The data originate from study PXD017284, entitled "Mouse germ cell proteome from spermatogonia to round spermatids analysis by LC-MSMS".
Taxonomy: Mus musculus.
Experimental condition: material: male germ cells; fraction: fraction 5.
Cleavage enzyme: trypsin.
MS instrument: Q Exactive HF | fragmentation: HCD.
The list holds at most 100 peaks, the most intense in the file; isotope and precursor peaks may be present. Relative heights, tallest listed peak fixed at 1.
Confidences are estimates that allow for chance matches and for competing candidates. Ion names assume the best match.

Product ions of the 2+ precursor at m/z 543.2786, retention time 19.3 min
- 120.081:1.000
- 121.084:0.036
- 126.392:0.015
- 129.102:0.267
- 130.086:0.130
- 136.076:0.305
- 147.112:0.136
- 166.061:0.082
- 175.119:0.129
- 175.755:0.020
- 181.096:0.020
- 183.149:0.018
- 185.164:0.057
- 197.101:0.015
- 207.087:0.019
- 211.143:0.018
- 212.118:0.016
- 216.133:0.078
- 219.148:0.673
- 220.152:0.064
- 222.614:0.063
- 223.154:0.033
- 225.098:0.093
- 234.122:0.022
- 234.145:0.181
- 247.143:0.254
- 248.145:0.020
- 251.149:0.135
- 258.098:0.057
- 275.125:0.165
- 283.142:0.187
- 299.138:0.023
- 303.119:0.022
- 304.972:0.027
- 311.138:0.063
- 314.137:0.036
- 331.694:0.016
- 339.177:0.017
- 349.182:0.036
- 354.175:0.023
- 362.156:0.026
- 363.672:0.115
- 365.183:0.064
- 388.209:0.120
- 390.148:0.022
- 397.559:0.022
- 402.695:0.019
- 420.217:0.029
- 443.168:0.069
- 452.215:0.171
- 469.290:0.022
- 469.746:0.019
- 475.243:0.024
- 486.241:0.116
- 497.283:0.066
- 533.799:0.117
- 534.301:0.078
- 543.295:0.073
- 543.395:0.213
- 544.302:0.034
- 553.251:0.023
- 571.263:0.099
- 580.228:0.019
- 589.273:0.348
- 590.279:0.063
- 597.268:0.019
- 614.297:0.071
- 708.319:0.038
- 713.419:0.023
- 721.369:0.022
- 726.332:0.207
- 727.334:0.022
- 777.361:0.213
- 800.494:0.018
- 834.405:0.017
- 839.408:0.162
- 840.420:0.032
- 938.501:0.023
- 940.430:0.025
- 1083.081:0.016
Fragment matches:
147.112: y1
234.145: y2
365.183: y3
452.215: y4
589.273: y5
726.332: y6
363.672: y6++
839.408: y7
420.217: y7++
938.501: y8
469.746: y8++
247.143: b2
497.283: b4
721.369: b6
129.102: y1-H2O
130.086: y1-NH3
216.133: y2-H2O
571.263: y5-H2O
708.319: y6-H2O
834.405: b7-H2O
219.148: a2
469.290: a4
197.101: HS-CO internal
207.087: HS-H2O internal
223.154: IH-CO internal
225.098: HS internal
251.149: IH internal
275.125: HH internal
362.156: HHS internal
388.209: IHH internal
443.168: HSMS internal
475.243: IHHS internal
120.081: imm F
121.084: imm F isotope
220.152: a2 isotope
248.145: b2 isotope
590.279: y5 isotope
727.334: y6 isotope
Call: FVIHHSMSK (confidence 99%)
Mods: none | Monoisotopic mass: 1084.5488 Da | Precursor mass error: -5.6 ppm | Share of listed intensity explained: 67% | Precursor neutral mass: 1084.543 Da | Residues the ladder does not order: none